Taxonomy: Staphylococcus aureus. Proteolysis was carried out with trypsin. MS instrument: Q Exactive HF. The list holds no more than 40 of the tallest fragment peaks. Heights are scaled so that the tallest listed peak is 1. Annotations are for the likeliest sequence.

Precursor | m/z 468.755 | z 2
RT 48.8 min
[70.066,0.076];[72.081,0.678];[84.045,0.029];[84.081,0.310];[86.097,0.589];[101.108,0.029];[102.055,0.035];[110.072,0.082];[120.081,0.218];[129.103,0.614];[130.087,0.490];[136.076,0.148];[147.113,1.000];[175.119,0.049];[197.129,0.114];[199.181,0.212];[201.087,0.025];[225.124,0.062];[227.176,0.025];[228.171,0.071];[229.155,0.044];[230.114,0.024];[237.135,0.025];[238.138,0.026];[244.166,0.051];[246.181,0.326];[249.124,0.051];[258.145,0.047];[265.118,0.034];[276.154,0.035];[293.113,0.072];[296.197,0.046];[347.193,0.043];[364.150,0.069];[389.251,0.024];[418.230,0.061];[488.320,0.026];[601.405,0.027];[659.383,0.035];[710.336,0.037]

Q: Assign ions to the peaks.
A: 147.113 y1 +K, 276.154 y2 +E, 347.193 y3 +A, 418.230 y4 +A, 710.336 y6 +YE, 227.176 b2 +LI, 129.103 y1-18, 130.087 y1-17, 258.145 y2-18, 199.181 a2, 201.087 internal EA, 265.118 internal YE-28, 293.113 internal YE, 364.150 internal YEA, 84.045 immonium E-18, 84.081 immonium K-17, 86.097 immonium L/I, 101.108 immonium K, 102.055 immonium E, 136.076 immonium Y

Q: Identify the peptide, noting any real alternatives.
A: LIYEAAEK
Probability correct: 98%

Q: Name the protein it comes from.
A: O-acetyltransferase OatA (oatA, Q99R71), residues 545 to 552.